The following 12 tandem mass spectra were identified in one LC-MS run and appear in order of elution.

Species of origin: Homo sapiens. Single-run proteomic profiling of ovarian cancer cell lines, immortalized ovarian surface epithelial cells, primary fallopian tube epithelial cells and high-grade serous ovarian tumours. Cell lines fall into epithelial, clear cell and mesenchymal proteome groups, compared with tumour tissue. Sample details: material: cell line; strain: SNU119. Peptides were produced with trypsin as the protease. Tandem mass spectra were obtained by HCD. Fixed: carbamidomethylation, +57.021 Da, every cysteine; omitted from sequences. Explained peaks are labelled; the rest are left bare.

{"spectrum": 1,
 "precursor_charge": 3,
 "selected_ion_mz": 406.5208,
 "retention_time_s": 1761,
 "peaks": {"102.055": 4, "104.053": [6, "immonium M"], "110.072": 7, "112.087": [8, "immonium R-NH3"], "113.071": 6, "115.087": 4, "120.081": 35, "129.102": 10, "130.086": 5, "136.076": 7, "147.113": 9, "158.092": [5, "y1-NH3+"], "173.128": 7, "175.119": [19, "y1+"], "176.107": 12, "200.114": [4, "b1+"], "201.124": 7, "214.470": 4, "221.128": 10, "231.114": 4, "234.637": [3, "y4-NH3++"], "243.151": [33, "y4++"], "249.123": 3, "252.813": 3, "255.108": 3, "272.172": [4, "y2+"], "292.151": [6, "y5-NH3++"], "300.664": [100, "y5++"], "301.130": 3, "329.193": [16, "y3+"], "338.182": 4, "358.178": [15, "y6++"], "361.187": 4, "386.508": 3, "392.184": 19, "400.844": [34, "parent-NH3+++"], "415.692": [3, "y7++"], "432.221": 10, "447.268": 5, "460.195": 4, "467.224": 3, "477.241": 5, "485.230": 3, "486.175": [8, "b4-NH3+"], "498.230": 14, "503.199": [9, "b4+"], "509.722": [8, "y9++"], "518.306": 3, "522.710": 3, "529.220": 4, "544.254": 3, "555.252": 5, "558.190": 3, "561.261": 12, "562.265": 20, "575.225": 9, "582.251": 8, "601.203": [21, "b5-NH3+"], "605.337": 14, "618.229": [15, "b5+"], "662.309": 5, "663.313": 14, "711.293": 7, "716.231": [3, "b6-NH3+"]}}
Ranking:
1. [+43.0058]-RGMDDDRGPR, 0.99
Matched intensity: 49%; Species: Homo sapiens

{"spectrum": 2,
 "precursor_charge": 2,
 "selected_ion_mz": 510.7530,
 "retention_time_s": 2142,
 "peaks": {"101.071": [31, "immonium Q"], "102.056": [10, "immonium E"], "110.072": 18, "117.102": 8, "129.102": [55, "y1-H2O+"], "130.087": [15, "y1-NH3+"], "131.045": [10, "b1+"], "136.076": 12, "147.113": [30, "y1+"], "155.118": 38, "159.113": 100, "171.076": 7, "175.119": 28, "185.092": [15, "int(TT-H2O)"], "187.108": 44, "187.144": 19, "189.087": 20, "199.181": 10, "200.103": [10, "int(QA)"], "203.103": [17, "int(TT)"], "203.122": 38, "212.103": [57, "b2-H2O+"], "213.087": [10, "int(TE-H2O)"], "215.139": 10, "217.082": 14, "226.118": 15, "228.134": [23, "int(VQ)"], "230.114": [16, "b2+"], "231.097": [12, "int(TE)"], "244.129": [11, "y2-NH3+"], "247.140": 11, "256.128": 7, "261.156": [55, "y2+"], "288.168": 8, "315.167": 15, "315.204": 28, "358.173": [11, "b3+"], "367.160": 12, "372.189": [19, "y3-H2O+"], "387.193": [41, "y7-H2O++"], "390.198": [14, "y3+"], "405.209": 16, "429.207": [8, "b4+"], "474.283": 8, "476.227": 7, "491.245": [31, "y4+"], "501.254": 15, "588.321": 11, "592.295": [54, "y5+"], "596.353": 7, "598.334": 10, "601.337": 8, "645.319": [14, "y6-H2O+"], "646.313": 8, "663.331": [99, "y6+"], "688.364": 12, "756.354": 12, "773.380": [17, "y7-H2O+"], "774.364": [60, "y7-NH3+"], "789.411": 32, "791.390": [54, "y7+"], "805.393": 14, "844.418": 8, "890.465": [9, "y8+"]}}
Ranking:
1. [+43.0058]-SVQATTENK, 0.99
Matched intensity: 56%; Species: Homo sapiens

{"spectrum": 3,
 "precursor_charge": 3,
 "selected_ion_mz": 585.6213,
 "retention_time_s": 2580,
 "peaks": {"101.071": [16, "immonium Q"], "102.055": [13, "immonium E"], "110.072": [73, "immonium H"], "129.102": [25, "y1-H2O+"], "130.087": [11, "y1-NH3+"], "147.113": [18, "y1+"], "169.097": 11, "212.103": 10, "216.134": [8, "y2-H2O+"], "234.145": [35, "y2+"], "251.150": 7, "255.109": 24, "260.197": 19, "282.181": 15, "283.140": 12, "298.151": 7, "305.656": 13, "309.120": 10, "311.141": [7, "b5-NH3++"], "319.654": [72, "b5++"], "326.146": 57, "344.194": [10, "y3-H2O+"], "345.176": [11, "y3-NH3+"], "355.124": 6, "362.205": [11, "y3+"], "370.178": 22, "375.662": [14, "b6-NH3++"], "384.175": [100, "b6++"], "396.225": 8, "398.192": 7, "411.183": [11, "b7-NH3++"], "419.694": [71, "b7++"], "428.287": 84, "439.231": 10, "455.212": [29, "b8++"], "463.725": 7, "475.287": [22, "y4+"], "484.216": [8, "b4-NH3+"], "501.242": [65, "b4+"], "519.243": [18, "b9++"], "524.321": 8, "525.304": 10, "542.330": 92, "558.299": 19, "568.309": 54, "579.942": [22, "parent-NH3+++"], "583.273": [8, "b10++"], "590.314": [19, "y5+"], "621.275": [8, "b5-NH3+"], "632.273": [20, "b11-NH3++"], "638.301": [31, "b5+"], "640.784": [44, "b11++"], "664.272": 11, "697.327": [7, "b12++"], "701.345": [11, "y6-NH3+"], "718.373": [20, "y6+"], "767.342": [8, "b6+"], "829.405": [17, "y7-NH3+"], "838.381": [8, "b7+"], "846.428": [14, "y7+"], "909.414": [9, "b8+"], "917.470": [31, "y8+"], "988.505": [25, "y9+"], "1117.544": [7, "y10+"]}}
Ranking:
1. [+43.0058]-RTAEHEAAQQDLQSK, 0.99
Matched intensity: 65%; Species: Homo sapiens

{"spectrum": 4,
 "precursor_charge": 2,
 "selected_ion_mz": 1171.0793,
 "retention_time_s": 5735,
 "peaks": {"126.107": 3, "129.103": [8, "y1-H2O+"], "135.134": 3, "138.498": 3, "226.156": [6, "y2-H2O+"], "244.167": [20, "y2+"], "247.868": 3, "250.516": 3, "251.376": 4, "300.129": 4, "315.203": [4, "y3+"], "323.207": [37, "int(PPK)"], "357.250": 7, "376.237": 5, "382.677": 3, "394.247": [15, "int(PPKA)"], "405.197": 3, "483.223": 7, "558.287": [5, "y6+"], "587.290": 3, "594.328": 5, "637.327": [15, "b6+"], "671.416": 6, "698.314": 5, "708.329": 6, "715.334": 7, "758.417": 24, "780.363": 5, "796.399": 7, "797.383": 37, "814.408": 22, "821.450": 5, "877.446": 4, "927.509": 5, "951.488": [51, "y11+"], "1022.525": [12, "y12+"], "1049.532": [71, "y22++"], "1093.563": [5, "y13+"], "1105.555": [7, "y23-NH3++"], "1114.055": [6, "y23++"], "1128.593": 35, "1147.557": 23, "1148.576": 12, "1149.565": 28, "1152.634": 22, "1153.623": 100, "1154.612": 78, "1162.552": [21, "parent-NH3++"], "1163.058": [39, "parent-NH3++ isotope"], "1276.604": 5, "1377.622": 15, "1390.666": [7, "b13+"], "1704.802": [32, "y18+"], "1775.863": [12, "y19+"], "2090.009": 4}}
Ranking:
1. [+43.0058]-AEPPKAPEQEQAAPGPAAGGEAPK, 0.90
Matched intensity: 42%; Species: Homo sapiens

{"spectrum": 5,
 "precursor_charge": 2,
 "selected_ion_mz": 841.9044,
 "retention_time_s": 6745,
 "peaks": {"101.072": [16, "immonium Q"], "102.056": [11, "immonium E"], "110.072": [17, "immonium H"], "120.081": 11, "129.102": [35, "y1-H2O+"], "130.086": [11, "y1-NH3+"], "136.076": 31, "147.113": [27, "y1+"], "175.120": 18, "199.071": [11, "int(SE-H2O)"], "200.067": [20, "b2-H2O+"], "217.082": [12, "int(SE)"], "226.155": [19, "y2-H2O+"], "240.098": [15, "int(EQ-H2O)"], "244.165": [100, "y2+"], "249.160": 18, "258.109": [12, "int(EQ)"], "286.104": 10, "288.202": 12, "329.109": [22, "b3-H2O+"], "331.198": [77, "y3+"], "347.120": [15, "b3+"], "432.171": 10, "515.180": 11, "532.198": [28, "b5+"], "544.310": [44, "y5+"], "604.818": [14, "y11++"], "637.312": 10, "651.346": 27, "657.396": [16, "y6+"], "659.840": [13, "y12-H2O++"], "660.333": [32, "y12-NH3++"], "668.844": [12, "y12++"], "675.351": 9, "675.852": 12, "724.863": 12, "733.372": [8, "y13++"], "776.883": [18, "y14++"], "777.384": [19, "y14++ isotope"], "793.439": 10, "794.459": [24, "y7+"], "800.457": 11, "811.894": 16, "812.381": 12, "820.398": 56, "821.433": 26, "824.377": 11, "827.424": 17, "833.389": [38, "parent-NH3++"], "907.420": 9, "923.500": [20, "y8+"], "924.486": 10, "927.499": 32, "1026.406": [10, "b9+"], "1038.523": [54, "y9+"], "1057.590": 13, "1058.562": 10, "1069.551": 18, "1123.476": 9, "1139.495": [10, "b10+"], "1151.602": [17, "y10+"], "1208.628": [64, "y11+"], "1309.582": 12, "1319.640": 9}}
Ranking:
1. [+43.0058]-SSEQGLDEHINVSPK, 0.99
Matched intensity: 65%; Species: Homo sapiens

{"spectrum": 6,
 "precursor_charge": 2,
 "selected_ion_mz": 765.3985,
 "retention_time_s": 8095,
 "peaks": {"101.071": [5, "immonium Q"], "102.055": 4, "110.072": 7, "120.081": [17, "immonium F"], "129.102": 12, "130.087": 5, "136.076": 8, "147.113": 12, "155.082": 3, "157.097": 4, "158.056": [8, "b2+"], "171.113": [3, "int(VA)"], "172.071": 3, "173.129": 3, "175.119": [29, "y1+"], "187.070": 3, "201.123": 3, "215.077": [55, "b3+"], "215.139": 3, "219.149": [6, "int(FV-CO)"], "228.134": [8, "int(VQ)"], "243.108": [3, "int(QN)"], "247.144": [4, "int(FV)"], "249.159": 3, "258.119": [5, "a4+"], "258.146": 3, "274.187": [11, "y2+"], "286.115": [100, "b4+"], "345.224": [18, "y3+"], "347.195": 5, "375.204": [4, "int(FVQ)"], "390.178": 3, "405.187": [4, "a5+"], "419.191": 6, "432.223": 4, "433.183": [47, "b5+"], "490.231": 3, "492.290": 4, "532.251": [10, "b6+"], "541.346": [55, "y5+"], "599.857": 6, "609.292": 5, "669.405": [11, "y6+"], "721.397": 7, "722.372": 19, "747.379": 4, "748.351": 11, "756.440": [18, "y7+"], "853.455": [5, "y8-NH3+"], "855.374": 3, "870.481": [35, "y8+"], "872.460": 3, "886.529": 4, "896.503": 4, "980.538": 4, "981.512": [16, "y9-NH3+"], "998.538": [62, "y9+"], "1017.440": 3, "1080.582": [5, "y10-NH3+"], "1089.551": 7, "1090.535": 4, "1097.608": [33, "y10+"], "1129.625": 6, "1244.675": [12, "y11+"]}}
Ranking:
1. [+43.0058]-GGGAFVQNSQPVAVR, 0.99
Matched intensity: 75%; Species: Homo sapiens

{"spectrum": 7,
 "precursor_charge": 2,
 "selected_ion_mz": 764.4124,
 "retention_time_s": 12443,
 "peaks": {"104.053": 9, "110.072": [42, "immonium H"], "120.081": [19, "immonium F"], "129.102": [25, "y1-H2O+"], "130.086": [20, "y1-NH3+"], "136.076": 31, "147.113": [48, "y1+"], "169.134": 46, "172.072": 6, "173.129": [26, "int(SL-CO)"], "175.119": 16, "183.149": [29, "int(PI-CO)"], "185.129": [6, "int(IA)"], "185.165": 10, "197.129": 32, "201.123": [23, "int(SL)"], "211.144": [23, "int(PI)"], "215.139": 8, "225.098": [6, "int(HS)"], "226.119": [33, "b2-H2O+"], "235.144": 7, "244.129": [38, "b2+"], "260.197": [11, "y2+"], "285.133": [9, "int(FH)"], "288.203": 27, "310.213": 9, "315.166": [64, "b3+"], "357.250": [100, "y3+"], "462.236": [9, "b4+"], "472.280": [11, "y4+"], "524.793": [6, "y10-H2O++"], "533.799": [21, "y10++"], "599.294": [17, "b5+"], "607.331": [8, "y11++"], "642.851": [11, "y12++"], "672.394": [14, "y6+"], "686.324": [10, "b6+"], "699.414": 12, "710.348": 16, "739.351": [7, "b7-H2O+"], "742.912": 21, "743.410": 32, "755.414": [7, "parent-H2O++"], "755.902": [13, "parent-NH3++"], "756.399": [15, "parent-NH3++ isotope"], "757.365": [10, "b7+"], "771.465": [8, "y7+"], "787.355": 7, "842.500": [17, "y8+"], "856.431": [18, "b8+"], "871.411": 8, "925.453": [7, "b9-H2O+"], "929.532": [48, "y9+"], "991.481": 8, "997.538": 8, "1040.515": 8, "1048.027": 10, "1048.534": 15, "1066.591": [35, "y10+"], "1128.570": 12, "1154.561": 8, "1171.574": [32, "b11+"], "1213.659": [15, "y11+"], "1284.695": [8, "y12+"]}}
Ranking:
1. [+43.0058]-SIAFHSAVSLDPIK, 0.99
Matched intensity: 70%; Species: Homo sapiens

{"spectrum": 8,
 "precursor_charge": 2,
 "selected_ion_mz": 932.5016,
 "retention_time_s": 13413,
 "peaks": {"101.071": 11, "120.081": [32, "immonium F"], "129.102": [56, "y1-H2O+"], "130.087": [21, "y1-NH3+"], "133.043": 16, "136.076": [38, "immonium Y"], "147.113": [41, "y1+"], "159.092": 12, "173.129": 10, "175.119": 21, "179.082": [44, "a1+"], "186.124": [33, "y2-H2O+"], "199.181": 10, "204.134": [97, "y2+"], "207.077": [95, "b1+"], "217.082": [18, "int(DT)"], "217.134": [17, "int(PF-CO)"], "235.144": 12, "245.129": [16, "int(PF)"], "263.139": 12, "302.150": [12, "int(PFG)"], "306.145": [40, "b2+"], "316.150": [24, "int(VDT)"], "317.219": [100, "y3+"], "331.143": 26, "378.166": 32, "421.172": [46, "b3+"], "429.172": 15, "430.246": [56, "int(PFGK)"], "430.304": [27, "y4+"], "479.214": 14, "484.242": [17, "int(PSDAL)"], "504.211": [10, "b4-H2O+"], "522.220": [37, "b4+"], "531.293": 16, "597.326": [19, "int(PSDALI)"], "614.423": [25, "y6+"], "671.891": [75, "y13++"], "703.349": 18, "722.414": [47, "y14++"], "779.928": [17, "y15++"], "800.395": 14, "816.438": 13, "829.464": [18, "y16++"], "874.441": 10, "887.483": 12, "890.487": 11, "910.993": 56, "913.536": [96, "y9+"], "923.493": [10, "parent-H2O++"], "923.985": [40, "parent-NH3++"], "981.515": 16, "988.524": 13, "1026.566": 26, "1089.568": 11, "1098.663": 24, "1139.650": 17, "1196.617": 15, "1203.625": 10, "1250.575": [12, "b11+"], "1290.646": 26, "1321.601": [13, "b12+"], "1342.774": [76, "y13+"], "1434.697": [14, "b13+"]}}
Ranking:
1. [+43.0058]-YVDTPFGKPSDALILGK, 0.99
Matched intensity: 73%; Species: Homo sapiens

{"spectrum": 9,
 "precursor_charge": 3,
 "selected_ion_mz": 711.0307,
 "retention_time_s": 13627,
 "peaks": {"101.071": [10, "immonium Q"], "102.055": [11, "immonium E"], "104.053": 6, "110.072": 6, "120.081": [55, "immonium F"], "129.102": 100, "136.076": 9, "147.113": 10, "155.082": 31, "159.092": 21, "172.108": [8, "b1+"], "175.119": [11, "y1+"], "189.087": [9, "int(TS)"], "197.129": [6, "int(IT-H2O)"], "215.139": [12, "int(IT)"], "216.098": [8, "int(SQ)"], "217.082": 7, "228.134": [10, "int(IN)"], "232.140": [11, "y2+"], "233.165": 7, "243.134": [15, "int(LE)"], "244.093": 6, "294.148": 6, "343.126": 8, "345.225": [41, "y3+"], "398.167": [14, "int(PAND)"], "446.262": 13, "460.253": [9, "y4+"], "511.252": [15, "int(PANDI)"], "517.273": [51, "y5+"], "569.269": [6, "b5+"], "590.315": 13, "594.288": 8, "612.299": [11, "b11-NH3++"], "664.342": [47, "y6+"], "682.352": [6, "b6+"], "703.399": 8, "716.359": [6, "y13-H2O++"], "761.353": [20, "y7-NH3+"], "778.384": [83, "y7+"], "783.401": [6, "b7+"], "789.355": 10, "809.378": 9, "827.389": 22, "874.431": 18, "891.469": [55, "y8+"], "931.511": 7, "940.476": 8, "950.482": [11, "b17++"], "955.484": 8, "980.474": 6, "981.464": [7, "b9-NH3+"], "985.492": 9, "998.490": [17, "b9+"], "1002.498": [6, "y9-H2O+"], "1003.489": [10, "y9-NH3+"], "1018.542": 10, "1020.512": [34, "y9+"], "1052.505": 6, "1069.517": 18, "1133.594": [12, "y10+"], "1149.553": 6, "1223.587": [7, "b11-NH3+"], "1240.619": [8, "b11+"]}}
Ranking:
1. [+43.0058]-KPANDITSQLEINFGDLGR, 0.99
Matched intensity: 62%; Species: Homo sapiens

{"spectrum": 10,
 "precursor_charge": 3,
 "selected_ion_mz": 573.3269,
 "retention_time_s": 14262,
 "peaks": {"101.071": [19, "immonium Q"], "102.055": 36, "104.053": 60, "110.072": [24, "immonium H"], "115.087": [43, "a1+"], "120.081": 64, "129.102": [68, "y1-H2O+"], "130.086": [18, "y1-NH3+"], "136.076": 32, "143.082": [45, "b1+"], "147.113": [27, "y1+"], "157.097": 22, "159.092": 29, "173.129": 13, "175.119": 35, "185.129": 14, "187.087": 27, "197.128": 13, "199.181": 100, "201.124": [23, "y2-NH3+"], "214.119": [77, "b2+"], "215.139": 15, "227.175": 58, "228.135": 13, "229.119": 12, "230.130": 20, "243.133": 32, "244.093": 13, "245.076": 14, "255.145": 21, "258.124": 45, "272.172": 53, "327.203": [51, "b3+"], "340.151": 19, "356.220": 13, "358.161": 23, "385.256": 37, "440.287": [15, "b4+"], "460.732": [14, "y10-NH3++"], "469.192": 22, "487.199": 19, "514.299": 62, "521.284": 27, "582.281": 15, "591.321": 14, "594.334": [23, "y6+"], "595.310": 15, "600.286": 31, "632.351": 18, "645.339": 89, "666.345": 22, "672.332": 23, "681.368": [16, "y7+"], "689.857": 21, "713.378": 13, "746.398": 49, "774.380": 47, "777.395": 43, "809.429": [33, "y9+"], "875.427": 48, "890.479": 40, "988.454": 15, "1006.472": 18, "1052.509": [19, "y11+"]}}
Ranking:
1. [+43.0058]-VALLLLDQGASPHAAAK, 0.99
Matched intensity: 26%; Species: Homo sapiens

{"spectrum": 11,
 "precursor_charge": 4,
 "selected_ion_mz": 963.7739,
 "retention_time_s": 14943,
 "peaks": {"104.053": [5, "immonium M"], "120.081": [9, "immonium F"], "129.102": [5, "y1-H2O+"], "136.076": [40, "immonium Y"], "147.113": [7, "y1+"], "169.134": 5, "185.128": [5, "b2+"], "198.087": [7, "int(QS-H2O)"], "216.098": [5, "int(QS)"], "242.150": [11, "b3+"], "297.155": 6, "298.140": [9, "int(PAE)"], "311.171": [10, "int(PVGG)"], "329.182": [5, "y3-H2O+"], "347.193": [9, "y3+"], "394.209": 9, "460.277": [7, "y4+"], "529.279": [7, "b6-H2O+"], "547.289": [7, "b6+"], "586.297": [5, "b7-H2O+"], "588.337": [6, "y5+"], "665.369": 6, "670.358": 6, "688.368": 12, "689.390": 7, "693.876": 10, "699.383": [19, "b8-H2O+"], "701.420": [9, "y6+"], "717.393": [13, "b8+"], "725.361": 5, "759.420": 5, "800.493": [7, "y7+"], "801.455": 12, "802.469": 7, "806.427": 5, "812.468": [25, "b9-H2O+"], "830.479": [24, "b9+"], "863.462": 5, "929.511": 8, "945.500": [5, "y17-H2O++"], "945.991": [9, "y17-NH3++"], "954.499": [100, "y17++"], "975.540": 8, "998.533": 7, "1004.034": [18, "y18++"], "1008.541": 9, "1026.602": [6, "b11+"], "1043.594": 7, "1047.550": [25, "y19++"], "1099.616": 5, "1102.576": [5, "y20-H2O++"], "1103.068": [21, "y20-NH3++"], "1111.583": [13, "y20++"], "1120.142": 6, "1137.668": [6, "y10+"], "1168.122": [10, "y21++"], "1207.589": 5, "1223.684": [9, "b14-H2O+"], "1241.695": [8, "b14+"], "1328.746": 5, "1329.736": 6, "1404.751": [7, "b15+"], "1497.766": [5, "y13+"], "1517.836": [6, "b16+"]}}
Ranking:
1. ALGTGFGIIPVGGTYLIQSVPAELNMDHTVVLQLAEK, 0.99
Matched intensity: 76%; Species: Homo sapiens

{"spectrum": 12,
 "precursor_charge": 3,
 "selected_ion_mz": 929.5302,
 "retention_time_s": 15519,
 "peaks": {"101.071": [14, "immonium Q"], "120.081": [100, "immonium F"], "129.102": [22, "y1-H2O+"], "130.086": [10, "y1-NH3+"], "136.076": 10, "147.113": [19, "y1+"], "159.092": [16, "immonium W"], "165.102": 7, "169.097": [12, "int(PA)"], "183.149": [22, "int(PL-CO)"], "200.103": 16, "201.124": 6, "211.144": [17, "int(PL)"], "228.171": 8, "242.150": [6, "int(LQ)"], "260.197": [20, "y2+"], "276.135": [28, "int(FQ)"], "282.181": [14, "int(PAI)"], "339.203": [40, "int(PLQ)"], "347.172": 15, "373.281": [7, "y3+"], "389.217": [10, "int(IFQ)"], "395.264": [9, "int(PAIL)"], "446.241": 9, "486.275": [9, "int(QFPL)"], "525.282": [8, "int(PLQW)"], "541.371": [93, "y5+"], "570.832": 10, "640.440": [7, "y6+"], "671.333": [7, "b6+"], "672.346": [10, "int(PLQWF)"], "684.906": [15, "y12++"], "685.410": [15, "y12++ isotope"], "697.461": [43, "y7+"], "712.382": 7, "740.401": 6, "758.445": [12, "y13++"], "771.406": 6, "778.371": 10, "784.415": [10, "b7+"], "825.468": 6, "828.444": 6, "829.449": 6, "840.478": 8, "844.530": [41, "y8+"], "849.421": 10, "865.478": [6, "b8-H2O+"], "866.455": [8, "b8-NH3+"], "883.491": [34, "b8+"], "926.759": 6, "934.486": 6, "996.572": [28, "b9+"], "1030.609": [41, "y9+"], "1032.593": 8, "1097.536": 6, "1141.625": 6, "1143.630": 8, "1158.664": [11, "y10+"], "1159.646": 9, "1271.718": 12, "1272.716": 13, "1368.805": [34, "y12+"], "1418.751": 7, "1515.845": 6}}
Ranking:
1. [+43.0058]-KLEAADLVIFQFPLQWFGVPAILK, 0.98
Matched intensity: 77%; Species: Homo sapiens